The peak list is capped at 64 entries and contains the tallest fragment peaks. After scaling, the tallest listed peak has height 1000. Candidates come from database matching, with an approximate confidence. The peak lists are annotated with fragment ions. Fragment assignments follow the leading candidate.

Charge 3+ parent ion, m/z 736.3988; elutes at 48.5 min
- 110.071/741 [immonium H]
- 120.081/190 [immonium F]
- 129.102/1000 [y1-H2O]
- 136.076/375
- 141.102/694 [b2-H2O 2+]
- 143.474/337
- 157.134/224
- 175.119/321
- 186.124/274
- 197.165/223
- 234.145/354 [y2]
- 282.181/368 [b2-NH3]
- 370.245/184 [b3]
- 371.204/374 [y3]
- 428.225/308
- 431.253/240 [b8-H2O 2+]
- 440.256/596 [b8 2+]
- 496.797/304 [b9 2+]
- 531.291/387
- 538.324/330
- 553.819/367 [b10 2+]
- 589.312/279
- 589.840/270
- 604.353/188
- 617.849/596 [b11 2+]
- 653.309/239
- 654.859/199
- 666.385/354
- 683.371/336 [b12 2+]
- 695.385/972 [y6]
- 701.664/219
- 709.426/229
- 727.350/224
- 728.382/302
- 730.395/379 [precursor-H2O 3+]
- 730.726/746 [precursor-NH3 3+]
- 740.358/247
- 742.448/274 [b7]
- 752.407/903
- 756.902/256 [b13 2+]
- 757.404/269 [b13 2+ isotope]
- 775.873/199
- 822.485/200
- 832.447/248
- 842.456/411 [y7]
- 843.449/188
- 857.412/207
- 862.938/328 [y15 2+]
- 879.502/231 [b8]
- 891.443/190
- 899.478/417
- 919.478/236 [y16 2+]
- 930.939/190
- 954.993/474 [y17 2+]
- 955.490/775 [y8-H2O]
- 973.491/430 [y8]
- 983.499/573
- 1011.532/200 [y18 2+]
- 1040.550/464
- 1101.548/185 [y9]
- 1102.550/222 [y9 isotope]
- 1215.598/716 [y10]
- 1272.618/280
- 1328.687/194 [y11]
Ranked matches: {"K[Carbamidomethyl]LALTASHINQMFPNIHSK": "45%", "[Carbamidomethyl]-KLALTASHINQMFPNIHSK": "45%"}
Localization is not certain.
Source protein: Condensin complex subunit dpy-26 (dpy-26, G5EGE9)
Residues: 958-976
Protein's organism: Caenorhabditis elegans

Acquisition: In terms of species, the sample is from Caenorhabditis elegans. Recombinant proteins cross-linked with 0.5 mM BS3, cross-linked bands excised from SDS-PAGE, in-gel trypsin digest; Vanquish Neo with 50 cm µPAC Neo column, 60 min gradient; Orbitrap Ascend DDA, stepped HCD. The sample: treatment: BS3 cross-linking; dose: 0.5 mM BS3; extract: in-gel trypsin digest of cross-linked bands. Protease for the digest: trypsin. Spectrometer: Orbitrap Ascend.